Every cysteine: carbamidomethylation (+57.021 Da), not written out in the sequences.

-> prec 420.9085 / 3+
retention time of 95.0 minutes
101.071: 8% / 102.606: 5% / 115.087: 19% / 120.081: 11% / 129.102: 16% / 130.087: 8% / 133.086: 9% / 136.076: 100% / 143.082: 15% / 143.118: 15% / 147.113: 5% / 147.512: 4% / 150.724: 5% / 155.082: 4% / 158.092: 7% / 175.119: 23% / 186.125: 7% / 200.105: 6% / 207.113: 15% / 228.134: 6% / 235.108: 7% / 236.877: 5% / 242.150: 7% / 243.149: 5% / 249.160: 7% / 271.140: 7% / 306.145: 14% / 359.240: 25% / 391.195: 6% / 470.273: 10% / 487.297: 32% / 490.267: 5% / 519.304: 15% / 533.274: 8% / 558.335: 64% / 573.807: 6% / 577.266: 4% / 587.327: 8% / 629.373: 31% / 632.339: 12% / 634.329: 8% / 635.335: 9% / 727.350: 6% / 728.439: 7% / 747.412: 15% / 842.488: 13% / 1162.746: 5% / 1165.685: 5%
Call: AAYLNVAAQAIR (almost certain)
Modified residues: none; Molecular formula: C56H93N17O16; Precursor error: +4.0 ppm; Explained intensity: 71%; Observed mass: 1259.704 Da
Fragment matches: immonium Q at 101.071, a2 at 115.087, immonium Y at 136.076, b2 at 143.082, y1-NH3 at 158.092, y1 at 175.119, int AQ at 200.105, int AY-CO at 207.113, int LN at 228.134, int AY at 235.108, int VAA at 242.150, int AAQ at 271.140, b3 at 306.145, y3 at 359.240, int YLN at 391.195, y4-NH3 at 470.273, y4 at 487.297, int YLNV at 490.267, b5 at 533.274, y5 at 558.335, y6 at 629.373, b6 at 632.339, y7 at 728.439, y8 at 842.488

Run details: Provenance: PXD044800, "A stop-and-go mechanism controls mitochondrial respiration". Sampled organism(s): Saccharomyces cerevisiae. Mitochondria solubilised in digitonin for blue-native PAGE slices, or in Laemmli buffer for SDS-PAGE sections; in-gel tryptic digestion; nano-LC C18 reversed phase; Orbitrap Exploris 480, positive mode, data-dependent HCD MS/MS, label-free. Sample conditions: material: mitochondria. Protein cleavage by trypsin. Recorded on Orbitrap Exploris 480.